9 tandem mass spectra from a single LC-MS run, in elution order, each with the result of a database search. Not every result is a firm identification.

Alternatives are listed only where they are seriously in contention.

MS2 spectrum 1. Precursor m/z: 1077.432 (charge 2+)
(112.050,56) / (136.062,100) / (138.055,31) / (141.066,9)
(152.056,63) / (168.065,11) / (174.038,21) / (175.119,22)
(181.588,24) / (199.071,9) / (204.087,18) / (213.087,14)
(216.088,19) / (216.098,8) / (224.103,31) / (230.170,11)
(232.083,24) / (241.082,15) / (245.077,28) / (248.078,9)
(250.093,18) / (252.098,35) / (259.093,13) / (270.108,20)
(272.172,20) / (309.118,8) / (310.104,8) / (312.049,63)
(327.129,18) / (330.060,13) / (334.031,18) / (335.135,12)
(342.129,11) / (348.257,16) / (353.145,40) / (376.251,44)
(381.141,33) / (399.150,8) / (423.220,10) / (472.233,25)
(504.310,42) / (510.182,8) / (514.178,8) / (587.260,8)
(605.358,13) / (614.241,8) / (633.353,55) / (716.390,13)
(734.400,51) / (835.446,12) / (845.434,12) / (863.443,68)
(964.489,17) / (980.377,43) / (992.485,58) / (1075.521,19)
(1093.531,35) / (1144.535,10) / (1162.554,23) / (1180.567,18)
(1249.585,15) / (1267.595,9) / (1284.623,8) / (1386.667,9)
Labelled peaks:
* 376.251 = b1+ +(tmtpro)-A
* 504.310 = b2+ +Q
* 633.353 = b3+ +E
* 734.400 = b4+ +T
* 863.443 = b5+ +E
* 992.485 = b6+ +E
* 1093.531 = b7+ +T
* 1180.567 = b8+ +S
* 1267.595 = b9+ +S
* 245.077 = y2-H2O+
* 716.390 = b4-H2O+
* 845.434 = b5-H2O+
* 1075.521 = b7-H2O+
* 1162.554 = b8-H2O+
* 1249.585 = b9-H2O+
* 348.257 = a1+
* 605.358 = a3+
* 835.446 = a5+
* 964.489 = a6+
Shortlist:
* (tmtpro)-AQETEETSSQES(ph)AEED 95%
Protein: High mobility group protein HMGI-C (Hmga2, P52927)

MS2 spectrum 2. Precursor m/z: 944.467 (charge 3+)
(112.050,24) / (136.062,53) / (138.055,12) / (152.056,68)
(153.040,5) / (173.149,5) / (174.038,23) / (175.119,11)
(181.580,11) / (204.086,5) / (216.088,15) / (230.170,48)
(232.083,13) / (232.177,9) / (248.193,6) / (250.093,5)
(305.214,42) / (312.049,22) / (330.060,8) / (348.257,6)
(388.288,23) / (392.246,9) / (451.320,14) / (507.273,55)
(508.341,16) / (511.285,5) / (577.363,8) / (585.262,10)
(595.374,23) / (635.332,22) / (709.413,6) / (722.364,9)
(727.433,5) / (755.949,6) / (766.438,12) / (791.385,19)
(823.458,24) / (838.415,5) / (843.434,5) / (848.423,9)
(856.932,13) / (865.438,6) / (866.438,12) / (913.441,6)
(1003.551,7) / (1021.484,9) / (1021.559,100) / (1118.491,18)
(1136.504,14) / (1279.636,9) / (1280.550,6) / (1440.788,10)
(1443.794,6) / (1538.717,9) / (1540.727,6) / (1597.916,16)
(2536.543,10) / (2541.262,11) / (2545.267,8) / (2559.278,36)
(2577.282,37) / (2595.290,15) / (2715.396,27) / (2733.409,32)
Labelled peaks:
* 451.320 = y1+ +K(tmtpro)
* 508.341 = y2+ +G
* 595.374 = y3+ +S
* 709.413 = y4+ +N
* 766.438 = y5+ +G
* 823.458 = y6+ +G
* 1021.559 = y8+ +PT
* 511.285 = y8++
* 727.433 = y9++ +K(tmtpro)
* 755.949 = y10++ +G
* 1597.916 = y11+ +S
* 392.246 = b1+ +(tmtpro)-S
* 507.273 = b2+ +D
* 635.332 = b3+ +Q
* 722.364 = b4+ +S
* 577.363 = y3-H2O+
* 1003.551 = y8-H2O+
* 791.385 = b5-H3PO4+
* 1021.484 = b7-H3PO4+
* 1136.504 = b8-H3PO4+
* 1280.550 = b10-H3PO4+
* 856.932 = b11-H3PO4++
* 305.214 = intact tag
Shortlist:
* (tmtpro)-SDQSS(ph)TEDSGK(tmtpro)PTGGNSGK(tmtpro) 85%
* (tmtpro)-SDQSST(ph)EDSGK(tmtpro)PTGGNSGK(tmtpro) 15%
The peaks do not settle the modification site.

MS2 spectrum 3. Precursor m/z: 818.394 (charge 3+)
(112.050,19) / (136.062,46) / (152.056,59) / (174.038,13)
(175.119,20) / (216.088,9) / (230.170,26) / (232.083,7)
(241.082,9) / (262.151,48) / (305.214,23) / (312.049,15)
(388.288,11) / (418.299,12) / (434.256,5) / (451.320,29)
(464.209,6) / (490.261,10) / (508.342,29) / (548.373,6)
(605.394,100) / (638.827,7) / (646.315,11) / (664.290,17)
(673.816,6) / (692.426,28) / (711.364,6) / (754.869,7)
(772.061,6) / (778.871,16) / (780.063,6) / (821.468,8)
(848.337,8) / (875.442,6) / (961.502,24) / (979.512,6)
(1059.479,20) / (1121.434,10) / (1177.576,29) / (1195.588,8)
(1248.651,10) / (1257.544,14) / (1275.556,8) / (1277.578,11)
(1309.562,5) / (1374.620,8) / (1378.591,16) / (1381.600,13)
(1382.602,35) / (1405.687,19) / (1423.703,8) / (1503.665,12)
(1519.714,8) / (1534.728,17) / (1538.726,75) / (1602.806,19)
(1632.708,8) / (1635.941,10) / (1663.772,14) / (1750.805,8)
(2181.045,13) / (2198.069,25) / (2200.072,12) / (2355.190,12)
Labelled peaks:
* 451.320 = y1+ +K(tmtpro)
* 508.342 = y2+ +G
* 605.394 = y3+ +P
* 692.426 = y4+ +S
* 821.468 = y5+ +E
* 1059.479 = b7+
* 1275.556 = b9+ +SE
* 1374.620 = b10+ +V
* 1503.665 = b11+ +E
* 1632.708 = b12+ +E
* 464.209 = b6-NH3++
* 1257.544 = b9-H2O+
* 305.214 = intact tag
Shortlist:
* (tmtpro)-SRSTC(triox)GDSEVEEESPGK(tmtpro) 80%

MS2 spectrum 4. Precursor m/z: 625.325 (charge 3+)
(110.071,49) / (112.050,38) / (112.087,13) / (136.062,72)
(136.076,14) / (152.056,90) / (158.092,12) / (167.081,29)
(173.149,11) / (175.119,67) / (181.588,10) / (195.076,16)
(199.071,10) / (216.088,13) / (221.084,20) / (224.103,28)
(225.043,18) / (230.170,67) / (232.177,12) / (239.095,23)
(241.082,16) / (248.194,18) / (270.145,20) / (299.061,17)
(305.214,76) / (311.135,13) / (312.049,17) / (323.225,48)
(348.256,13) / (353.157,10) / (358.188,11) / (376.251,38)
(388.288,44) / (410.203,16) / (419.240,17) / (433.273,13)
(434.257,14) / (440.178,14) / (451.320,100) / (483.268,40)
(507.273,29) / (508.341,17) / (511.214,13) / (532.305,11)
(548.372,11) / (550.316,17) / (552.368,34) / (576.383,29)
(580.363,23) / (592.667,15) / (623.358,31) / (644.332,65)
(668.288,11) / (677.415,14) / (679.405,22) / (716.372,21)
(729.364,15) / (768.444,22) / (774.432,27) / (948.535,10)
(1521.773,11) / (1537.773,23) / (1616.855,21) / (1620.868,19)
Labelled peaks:
* 451.320 = y1+ +K(tmtpro)
* 508.341 = y2+ +G
* 679.405 = y5+ +GGG
* 507.273 = b2+ +(tmtpro)-SD
* 644.332 = b3+ +H
* 358.188 = b4++ +A
* 110.071 = imm. H
* 305.214 = intact tag
Shortlist:
* (tmtpro)-SDHALTS(ph)PGGGGK(tmtpro) selected as M+2 30%
* (tmtpro)-SDHALT(ph)SPGGGGK(tmtpro) selected as M+2 15%
The peaks do not settle the modification site.

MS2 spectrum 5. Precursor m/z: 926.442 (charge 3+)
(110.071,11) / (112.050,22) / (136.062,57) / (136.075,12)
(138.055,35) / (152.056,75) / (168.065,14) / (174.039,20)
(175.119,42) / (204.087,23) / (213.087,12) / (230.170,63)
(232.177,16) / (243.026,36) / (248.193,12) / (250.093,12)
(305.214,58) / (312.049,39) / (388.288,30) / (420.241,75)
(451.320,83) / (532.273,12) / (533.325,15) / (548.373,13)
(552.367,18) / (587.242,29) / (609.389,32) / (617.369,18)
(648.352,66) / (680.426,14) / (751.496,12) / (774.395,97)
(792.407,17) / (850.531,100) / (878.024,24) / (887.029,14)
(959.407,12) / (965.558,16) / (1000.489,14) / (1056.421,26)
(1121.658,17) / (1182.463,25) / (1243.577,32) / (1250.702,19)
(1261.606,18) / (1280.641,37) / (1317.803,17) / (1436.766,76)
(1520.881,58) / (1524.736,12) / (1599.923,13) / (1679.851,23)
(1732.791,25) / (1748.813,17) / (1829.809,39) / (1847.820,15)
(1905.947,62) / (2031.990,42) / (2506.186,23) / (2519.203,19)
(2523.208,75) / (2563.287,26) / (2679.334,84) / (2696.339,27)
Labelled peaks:
* 451.320 = y1+ +K(tmtpro)
* 552.367 = y2+ +T
* 609.389 = y3+ +G
* 680.426 = y4+ +A
* 850.531 = y6+ +GL
* 420.241 = b1+ +(tmtpro)-D
* 533.325 = b2+ +L
* 648.352 = b3+ +D
* 774.395 = b5-H3PO4+
* 1000.489 = b7-H3PO4+
* 1243.577 = b10-H3PO4+
* 305.214 = intact tag
Shortlist:
* (tmtpro)-DLDGS(ph)PEAGDGEERNGLAGTK(tmtpro) selected as M+1 75%

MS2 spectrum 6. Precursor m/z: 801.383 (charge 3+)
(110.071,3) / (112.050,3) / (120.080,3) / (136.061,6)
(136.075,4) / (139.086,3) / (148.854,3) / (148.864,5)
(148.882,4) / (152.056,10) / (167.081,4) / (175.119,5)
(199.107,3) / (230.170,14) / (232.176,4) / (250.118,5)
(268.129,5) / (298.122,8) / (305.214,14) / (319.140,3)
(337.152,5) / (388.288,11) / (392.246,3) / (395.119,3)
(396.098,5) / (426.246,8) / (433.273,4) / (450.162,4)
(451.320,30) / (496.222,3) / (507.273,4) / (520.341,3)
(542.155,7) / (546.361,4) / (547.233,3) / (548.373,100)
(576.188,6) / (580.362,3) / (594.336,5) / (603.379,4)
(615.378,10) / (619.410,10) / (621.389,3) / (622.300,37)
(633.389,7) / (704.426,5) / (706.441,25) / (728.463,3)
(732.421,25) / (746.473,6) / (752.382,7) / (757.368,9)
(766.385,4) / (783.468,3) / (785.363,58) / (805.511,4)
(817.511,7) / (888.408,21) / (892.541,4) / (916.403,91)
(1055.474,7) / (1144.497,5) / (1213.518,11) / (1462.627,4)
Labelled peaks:
* 451.320 = y1+ +K(tmtpro)
* 548.373 = y2+ +P
* 619.410 = y3+ +A
* 706.441 = y4+ +S
* 805.511 = y5+ +V
* 892.541 = y6+ +S
* 392.246 = b1+ +(tmtpro)-S
* 507.273 = b2+ +D
* 622.300 = b3+ +D
* 785.363 = b4+ +Y
* 916.403 = b5+ +M
* 1144.497 = b7+ +PM
* 1213.518 = b8-H3PO4+
* 757.368 = a4+
* 888.408 = a5+
* 199.107 = int(PT)
* 396.098 = int(PMS(ph))
* 136.075 = imm. Y
* 305.214 = intact tag
Shortlist:
* (tmtpro)-SDDYMPMS(ph)PTSVSAPK(tmtpro) selected as M+1 90%
* (tmtpro)-SDDYMPMSPT(ph)SVSAPK(tmtpro) selected as M+1 5%
The peaks do not settle the modification site.
Protein: Insulin receptor substrate 2 (Irs2, P81122)

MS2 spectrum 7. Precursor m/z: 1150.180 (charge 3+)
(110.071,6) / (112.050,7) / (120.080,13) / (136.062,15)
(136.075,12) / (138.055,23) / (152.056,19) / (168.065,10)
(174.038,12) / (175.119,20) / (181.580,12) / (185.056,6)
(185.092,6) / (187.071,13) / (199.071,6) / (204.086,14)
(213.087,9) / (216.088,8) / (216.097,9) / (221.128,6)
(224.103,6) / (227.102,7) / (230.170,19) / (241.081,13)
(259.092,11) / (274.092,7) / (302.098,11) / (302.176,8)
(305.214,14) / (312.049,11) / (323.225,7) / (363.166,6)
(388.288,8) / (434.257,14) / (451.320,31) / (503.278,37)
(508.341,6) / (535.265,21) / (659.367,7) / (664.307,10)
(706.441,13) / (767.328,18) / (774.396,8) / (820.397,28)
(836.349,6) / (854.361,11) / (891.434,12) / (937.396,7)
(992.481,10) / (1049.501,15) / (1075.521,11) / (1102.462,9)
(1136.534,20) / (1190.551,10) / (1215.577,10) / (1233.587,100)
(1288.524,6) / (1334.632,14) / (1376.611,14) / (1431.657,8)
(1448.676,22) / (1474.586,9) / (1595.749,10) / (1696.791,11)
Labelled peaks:
* 175.119 = y1+ +R
* 535.265 = y4+ +TQM
* 664.307 = y5+ +E
* 820.397 = y7+ +GV
* 891.434 = y8+ +A
* 992.481 = y9+ +T
* 1049.501 = y10+ +G
* 1136.534 = y11+ +S
* 1233.587 = y12+ +P
* 1334.632 = y13+ +T
* 1448.676 = y14+ +N
* 1595.749 = y15+ +F
* 1696.791 = y16+ +T
* 434.257 = b1+ +(tmtpro)-E
* 1102.462 = b7+
* 1288.524 = b9+ +AD
* 1474.586 = b11+ +GE
* 1215.577 = y12-H2O+
* 1431.657 = y14-NH3+
* 503.278 = b2-H3PO4+
* 767.328 = b4-H2O+
* 774.396 = b5-H3PO4+
* 854.361 = b5-H2O+
* 1075.521 = b8-H3PO4+
* 1190.551 = b9-H3PO4+
* 1376.611 = b11-H3PO4+
* 185.092 = int(PS)
* 187.071 = int(AD)
* 216.097 = int(NT)
* 302.098 = int(DGE)
* 363.166 = int(TFN)
* 120.080 = imm. F
* 136.075 = imm. Y
* 305.214 = intact tag
Shortlist:
* (tmtpro)-ES(ph)PSSTEADGELYTFNTPSGTAGVETQMR selected as M+2 95%
Protein: GRB2-associated-binding protein 1 (Gab1, Q9QYY0)

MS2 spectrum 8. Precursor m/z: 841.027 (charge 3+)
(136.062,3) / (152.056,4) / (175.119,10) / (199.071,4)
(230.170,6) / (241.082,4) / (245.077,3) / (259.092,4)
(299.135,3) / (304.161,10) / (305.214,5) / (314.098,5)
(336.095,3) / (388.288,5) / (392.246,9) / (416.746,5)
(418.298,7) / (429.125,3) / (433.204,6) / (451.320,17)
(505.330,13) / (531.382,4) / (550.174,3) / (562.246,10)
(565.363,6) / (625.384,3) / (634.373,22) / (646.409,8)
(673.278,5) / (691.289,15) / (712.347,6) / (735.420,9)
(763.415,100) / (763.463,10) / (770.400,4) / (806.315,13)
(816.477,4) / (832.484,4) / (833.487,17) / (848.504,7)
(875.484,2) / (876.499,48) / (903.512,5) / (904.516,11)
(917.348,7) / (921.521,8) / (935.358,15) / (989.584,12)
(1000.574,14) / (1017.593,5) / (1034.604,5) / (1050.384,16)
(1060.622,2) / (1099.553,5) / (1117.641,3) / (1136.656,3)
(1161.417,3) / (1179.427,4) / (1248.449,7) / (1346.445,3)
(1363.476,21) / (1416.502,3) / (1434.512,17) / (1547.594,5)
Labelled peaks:
* 175.119 = y1+ +R
* 304.161 = y2+ +E
* 433.204 = y3+ +E
* 562.246 = y4+ +E
* 691.289 = y5+ +E
* 806.315 = y6+ +D
* 935.358 = y7+ +E
* 1050.384 = y8+ +D
* 1179.427 = y9+ +E
* 392.246 = b1+ +(tmtpro)-S
* 505.330 = b2+ +I
* 634.373 = b3+ +E
* 763.415 = b4+ +E
* 876.499 = b5+ +I
* 989.584 = b6+ +L
* 1060.622 = b7+ +A
* 673.278 = y5-H2O+
* 917.348 = y7-H2O+
* 1161.417 = y9-H2O+
* 1248.449 = y10-H3PO4+
* 1363.476 = y11-H3PO4+
* 1434.512 = y12-H3PO4+
* 1547.594 = y13-H3PO4+
* 735.420 = a4+
* 848.504 = a5+
* 241.082 = int(EE-H2O)
* 245.077 = int(ED)
* 259.092 = int(EE)
* 305.214 = intact tag
Shortlist:
* (tmtpro)-SIEEILADS(ph)EDEDEEEER 99%
Protein: RRP12-like protein (Rrp12, Q6P5B0)

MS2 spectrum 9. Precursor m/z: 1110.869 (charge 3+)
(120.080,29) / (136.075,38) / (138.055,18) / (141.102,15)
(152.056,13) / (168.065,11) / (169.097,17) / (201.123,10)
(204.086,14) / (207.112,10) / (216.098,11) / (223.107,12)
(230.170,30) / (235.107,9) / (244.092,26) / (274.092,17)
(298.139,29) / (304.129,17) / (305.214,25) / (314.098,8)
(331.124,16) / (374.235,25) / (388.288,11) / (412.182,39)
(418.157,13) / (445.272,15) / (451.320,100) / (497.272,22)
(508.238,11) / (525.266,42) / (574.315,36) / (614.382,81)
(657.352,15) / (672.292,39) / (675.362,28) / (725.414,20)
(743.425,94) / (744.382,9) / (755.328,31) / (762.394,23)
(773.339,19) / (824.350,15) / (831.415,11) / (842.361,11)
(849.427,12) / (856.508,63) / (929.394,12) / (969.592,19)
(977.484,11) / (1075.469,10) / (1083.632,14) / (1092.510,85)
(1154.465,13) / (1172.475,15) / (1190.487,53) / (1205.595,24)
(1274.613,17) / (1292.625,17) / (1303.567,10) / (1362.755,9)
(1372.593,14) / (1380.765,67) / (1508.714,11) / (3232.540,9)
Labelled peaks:
* 451.320 = y1+ +K(tmtpro)
* 614.382 = y2+ +Y
* 743.425 = y3+ +E
* 856.508 = y4+ +I
* 969.592 = y5+ +L
* 1083.632 = y6+ +N
* 1380.765 = y9+ +PAE
* 672.292 = b3+ +(tmtpro)-SC(triox)E
* 773.339 = b4+ +T
* 1075.469 = b7+ +SSQ
* 1190.487 = b8+ +D
* 1303.567 = b9+ +L
* 725.414 = y3-H2O+
* 1362.755 = y9-H2O+
* 755.328 = b4-H2O+
* 842.361 = b5-H2O+
* 929.394 = b6-H2O+
* 1172.475 = b8-H2O+
* 1372.593 = b10-H2O+
* 141.102 = int(PA-CO)
* 169.097 = int(PA)
* 201.123 = int(LS)
* 207.112 = int(SF-CO)
* 216.098 = int(SQ)
* 235.107 = int(SF)
* 244.092 = int(QD)
* 298.139 = int(PAE)
* 331.124 = int(SQD)
* 412.182 = int(PAEN)
* 418.157 = int(SSQD)
* 525.266 = int(PAENL)
* 120.080 = imm. F
* 136.075 = imm. Y
* 305.214 = intact tag
Shortlist:
* (tmtpro)-SC(triox)ETSSQDLSFSYYPAENLIEYK(tmtpro) 85%
Protein: PHD finger protein 10 (Phf10, Q9D8M7)

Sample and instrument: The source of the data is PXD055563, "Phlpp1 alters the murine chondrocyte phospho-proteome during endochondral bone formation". The sample was prepared from Mus musculus. Sample details: material: chondrocytes; extract: phosphopeptide enriched (Fe-NTA); fraction: 06. enzyme=trypsin. Data acquired on Orbitrap Fusion Lumos.